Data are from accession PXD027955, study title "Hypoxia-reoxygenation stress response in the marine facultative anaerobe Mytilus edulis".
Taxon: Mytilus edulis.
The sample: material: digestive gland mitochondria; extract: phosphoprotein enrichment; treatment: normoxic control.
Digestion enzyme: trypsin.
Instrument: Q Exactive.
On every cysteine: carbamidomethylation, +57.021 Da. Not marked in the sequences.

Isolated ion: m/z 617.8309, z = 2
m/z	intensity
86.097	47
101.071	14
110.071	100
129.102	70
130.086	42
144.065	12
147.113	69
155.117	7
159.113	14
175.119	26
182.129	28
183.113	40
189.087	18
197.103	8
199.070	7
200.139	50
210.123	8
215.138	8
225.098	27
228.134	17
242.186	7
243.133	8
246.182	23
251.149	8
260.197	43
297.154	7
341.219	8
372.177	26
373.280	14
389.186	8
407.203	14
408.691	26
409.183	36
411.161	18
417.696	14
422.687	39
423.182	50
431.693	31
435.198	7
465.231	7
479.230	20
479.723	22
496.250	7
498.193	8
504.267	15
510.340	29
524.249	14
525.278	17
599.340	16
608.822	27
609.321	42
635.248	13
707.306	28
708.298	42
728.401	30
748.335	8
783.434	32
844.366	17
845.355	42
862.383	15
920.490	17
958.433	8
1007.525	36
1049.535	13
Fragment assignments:
imm. L/I: 86.097
a1: 101.071
imm. H: 110.071
y1-H2O: 129.102
y1-NH3: 130.086
y1: 147.113
internal SH-CO: 197.103
a2: 200.139
b2-H2O: 210.123
internal SH: 225.098
b2: 228.134
y2-H2O: 242.186
internal HL: 251.149
y2: 260.197
b3-H2O: 297.154
y3: 373.280
internal HSAD: 411.161
b8-H2O++: 422.687
b8-NH3++: 423.182
b8++: 431.693
b4-NH3: 435.198
b9-H2O++: 479.230
b9-NH3++: 479.723
y9++: 504.267
y4: 510.340
prec-H2O++: 608.822
prec-NH3++: 609.321
b7-H2O: 707.306
b7-NH3: 708.298
y7: 783.434
b8-H2O: 844.366
b8-NH3: 845.355
b8: 862.383
y8: 920.490
b9-NH3: 958.433
y9: 1007.525
Best match: QVSHSADHLLK
Est. probability: 99%
Competing matches: n/a
Molecular formula: C53H87N17O17
Precursor mass error: +0.5 ppm
Intensity explained: 70%